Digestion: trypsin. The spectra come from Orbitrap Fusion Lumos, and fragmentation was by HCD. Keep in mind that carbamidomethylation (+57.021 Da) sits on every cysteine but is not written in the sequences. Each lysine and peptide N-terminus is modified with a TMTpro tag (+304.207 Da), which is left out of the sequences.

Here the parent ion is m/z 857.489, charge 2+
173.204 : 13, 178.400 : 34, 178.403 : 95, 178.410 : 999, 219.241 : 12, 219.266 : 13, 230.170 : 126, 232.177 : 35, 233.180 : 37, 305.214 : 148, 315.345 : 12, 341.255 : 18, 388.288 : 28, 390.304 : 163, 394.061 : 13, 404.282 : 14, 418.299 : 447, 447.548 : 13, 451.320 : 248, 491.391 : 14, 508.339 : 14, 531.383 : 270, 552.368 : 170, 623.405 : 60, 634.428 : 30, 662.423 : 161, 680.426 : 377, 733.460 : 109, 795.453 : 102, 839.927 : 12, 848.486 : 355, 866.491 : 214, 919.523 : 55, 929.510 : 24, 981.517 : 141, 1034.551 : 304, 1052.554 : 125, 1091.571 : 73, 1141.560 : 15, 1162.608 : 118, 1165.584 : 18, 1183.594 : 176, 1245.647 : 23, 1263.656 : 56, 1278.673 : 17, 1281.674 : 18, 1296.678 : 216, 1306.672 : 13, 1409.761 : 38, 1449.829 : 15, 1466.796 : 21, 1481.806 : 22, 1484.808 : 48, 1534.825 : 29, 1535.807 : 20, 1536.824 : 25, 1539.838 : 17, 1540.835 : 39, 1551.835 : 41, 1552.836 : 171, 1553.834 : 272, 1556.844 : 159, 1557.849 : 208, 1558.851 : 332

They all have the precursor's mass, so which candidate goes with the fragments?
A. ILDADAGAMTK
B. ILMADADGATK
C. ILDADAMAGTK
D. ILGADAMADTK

Option: B; peptide: ILMADADGATK. Matching b and y ions: 8 for A, 20 for B, 10 for C and 8 for D.

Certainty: firm
Assignments: 418.299 b1, 680.426 y4, 848.486 b5, 1034.551 b7, 531.383 b2, 451.320 y1, 1296.678 y10, 866.491 y6, 1183.594 y9, 552.368 y2, 390.304 a1, 662.423 b3, 305.214 intact tag, 981.517 y7, 1052.554 y8, 1162.608 b9, 733.460 b4, 795.453 y5, 1091.571 b8, 623.405 y3, 1263.656 b10, 919.523 b6, 634.428 a3, 1245.647 b10-H2O, 1165.584 y9-H2O, 1278.673 y10-H2O